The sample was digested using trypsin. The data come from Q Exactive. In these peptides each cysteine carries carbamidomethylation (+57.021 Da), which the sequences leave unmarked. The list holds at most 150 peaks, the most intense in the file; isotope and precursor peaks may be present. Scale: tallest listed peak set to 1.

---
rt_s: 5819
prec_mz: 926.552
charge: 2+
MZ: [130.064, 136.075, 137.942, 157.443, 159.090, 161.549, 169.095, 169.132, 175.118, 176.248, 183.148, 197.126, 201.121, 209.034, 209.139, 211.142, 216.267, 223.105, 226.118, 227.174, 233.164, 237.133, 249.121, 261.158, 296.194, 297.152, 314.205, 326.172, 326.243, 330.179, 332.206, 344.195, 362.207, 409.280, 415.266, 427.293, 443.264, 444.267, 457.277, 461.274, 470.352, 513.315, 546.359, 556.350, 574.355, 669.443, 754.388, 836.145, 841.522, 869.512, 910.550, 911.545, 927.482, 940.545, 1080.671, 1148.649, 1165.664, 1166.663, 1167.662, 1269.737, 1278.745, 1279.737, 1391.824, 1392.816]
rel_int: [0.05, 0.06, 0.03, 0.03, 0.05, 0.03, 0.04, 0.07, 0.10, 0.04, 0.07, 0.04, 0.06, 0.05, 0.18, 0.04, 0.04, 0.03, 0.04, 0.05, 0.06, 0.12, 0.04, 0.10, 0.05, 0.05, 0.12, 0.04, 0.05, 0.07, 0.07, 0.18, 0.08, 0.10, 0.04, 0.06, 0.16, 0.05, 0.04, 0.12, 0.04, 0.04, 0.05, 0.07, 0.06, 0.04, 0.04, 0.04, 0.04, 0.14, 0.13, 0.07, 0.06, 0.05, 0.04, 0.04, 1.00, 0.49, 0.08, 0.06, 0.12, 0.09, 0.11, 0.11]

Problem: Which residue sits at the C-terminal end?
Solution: The residue is arginine (R).

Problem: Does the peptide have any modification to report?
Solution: No, none to report.

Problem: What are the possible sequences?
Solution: LFTVILPGAAPTIVNGLR 99%

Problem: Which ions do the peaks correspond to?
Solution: 175.118 is y1 | 869.512 is y8 | 940.545 is y9 | 1165.664 is y12 | 1278.745 is y13 | 1391.824 is y14 | 261.158 is b2 | 362.207 is b3 | 461.274 is b4 | 574.355 is b5 | 841.522 is b8 | 1148.649 is y12-NH3 | 344.195 is b3-H2O | 443.264 is b4-H2O | 556.350 is b5-H2O | 669.443 is b6-H2O | 233.164 is a2 | 546.359 is a5 | 169.095 is internal AP | 183.148 is internal LP-CO | 201.121 is internal TV | 211.142 is internal LP | 226.118 is internal PGA | 227.174 is internal IL | 249.121 is internal FT | 296.194 is internal TVI-H2O | 297.152 is internal PGAA | 314.205 is internal TVI | 326.243 is internal VIL | 444.267 is b4-H2O isotope | 1166.663 is y12 isotope | 1167.662 is y12 2nd isotope | 1392.816 is y14 isotope